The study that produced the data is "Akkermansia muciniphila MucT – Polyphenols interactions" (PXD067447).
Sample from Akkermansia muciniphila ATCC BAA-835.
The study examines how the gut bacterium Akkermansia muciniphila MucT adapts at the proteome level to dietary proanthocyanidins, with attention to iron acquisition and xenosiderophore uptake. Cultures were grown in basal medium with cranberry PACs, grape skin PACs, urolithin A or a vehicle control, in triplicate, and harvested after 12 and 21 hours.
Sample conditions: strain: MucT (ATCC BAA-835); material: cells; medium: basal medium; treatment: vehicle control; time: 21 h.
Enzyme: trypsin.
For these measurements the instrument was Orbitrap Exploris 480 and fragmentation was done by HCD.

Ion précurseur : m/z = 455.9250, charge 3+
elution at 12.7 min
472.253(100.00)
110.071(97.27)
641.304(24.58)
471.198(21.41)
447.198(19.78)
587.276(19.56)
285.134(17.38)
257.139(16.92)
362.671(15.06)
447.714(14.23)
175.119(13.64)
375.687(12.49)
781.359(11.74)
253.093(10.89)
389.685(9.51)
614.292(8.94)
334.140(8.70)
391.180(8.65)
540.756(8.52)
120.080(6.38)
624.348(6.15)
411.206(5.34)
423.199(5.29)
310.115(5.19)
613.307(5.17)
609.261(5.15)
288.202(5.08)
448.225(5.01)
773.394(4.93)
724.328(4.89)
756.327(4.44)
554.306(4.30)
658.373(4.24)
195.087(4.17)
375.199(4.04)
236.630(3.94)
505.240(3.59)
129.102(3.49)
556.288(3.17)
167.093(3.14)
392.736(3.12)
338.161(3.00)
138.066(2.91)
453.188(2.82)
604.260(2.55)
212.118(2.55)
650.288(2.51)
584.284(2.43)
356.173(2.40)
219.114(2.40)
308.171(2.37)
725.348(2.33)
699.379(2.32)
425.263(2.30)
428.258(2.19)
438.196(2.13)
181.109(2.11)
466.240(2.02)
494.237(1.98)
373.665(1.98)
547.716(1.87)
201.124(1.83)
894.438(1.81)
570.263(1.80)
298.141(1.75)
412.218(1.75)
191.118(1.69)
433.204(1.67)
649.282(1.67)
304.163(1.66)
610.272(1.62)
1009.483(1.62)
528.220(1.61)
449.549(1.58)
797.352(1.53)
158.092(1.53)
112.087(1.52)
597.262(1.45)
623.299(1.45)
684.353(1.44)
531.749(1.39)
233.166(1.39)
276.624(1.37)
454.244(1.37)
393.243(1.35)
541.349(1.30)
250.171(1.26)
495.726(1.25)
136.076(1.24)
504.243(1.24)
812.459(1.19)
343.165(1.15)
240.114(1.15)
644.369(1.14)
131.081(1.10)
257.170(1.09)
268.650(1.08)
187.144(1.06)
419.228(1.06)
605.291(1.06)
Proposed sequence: RKEIDGLEIHR
Estimated probability: 90%
Modifications: none; Molecular formula: C58H100N20O18; Error: +0.5 ppm; Share of listed intensity explained: 20%; Backbone bonds with an ion: 4 of 10; Source protein: Glycosyl transferase group 1 (Amuc_0759, B2UQ60); Location: 45-55; Organism: Akkermansia muciniphila; Precursor neutral mass: 1364.753 Da; Residues the ladder does not order: R1-G6, I9-H10
Explained peaks: 175.119 y(1), 425.263 y(3), 554.306 y(4), 699.379 b(6), 812.459 b(7), 158.092 y(1)-NH3, 268.650 y(4)-H2O++, 624.348 b(5)-H2O, 110.071 Imm-H, 112.087 Imm-R-NH3
Likely also present: HFADIGHDPAER [z=3] - 285.134 b(2), 304.163 y(2), 356.173 b(3), 375.199 y(3), 471.198 b(4), 472.253 y(4), 584.284 b(5), 587.276 y(5), 641.304 b(6), 781.359 y(7), 894.438 y(8)